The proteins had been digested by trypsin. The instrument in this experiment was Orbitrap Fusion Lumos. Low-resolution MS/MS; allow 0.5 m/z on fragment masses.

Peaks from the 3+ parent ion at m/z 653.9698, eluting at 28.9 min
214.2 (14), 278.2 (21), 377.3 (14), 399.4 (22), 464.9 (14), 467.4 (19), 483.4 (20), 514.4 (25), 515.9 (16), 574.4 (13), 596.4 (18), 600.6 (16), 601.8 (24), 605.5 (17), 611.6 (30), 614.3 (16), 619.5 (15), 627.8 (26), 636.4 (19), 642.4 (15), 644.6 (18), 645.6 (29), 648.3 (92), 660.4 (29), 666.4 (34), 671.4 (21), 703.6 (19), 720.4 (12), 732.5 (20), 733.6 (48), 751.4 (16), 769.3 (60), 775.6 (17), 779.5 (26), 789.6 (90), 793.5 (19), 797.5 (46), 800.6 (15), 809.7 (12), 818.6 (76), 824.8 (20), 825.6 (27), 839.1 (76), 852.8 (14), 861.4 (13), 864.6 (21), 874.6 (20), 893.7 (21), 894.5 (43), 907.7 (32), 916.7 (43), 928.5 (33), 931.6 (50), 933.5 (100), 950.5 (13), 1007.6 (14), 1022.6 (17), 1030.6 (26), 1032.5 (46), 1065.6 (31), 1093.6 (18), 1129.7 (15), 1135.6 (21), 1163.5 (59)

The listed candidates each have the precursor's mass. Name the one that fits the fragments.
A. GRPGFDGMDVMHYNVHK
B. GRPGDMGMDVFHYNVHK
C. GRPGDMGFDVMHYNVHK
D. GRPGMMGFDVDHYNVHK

Select C (GRPGDMGFDVMHYNVHK).

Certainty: almost certain, 99%
Marked peaks: b2 at 214.2, y6^2 at 399.4, y7^2 at 464.9, b9^2 at 467.4, b5 at 483.4, y8^2 at 514.4, b6-H2O at 596.4, b6 at 614.3, y10^2 at 645.6, precursor-H2O^3 at 648.3, y5 at 660.4, b7 at 671.4, b13^2 at 732.5, y6-H2O at 779.5, b14^2 at 789.6, y6 at 797.5, b8 at 818.6, y14^2 at 825.6, b15^2 at 839.1, b16^2 at 907.7, y7 at 928.5, b9 at 933.5, b10 at 1032.5, b11 at 1163.5